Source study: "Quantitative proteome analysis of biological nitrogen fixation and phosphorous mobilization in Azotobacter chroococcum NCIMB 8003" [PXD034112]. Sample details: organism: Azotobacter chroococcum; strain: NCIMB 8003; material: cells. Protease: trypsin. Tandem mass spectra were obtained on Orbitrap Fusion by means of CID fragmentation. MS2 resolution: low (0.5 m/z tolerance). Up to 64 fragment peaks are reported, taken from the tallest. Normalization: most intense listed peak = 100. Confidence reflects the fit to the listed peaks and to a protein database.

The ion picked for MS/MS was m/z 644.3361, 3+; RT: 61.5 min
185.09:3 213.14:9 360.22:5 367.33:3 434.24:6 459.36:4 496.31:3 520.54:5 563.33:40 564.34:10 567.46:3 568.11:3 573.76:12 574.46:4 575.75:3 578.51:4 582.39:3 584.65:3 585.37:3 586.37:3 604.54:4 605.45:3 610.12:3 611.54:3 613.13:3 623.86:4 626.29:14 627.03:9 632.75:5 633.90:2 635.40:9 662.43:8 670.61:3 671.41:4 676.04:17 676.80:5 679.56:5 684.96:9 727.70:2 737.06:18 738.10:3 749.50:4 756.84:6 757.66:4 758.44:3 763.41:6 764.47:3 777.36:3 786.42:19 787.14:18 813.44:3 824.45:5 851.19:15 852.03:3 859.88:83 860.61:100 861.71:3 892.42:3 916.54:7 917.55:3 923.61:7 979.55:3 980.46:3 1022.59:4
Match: VLFVDQHLSETVEQMR
Conf.: almost certain, 99%
Could also be: none
Modified residues: none
Precursor error: +12.7 ppm
Bond coverage: 12 of 15
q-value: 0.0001
Marked peaks: 859.88 is y14++, 563.33 is y4, 786.42 is y13++, 737.06 is y12++, 676.04 is b12-H2O++, 851.19 is y14-H2O++, 626.29 is b11-H2O++, 573.76 is y14+++, 564.34 is y4 13C, 635.40 is b11++, 213.14 is b2, 684.96 is b12++, 662.43 is y5, 916.54 is y15++, 434.24 is y3, 763.41 is y6, 360.22 is b3, 1022.59 is b9-NH3, 459.36 is b4, 749.50 is b13++, 574.46 is b5, 892.42 is y7, 764.47 is y6 13C, 813.44 is b14++, 979.55 is y8